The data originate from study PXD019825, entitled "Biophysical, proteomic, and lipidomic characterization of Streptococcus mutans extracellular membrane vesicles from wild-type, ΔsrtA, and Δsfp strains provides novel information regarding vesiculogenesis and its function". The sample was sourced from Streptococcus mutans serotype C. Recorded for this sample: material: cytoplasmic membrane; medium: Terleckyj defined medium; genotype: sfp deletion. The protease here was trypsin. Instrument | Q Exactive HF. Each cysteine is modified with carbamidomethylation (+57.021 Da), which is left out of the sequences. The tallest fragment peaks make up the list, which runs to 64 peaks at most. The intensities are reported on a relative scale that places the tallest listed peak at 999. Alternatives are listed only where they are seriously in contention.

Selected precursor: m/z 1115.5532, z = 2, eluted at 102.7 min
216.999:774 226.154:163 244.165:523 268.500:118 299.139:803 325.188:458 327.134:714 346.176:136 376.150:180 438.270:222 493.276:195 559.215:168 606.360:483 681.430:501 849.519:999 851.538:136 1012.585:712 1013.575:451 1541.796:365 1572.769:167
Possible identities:
- YYYSIDGENIYPAPNLLPK | probable
Elemental formula: C106H152N22O31
Precursor error: -3.4 ppm
Explained intensity: 72%
Bond coverage: 5 of 18
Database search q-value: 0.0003
Protein: Septum formation initiator family protein (IGS65_007645, A0AAX1K1V6)
Location: 105-123
Taxon: Streptococcus mutans
Measured neutral mass: 2229.092 Da
Residues the ladder does not order: Y3-I10, P12-A13, P14-L17, P18-K19
Identified fragments:
216.999 774 n/a
226.154 163 y2-H2O
244.165 523 y2
268.500 118 n/a
299.139 803 a2
325.188 458 internal-PNL
327.134 714 b2
346.176 136 n/a
376.150 180 n/a
438.270 222 internal-PNLL
493.276 195 internal-PAPNL
559.215 168 b4-H2O
606.360 483 internal-PAPNLL
681.430 501 y6
849.519 999 y8
851.538 136 n/a
1012.585 712 y9
1013.575 451 n/a
1541.796 365 n/a
1572.769 167 n/a